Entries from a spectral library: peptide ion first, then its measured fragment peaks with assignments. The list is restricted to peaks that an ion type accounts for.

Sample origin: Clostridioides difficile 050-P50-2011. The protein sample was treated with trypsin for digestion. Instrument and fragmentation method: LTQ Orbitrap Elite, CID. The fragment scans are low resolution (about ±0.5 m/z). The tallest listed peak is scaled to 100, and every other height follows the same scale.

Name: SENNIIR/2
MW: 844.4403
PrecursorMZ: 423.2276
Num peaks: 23
175.14 15 y1+
189.09 19 a2+
217.06 31 b2+
288.23 32 y2+
379.88 4 y6++
401.32 9 y3+
402.33 3 y3+ isotope
414.07 61 precursor-H2O++
445.28 4 b4+
515.39 12 y4+
516.43 3 y4+ isotope
530.33 3 a5+
541.28 11 b5-NH3+
542.35 2 b5-NH3+ isotope
558.28 17 b5+
559.31 3 b5+ isotope
612.40 3 y5-NH3+
629.46 100 y5+
630.42 37 y5+ isotope
653.44 3 b6-H2O+
654.36 8 b6-NH3+
655.33 2 b6-NH3+ isotope
671.42 9 b6+
Probability: 99%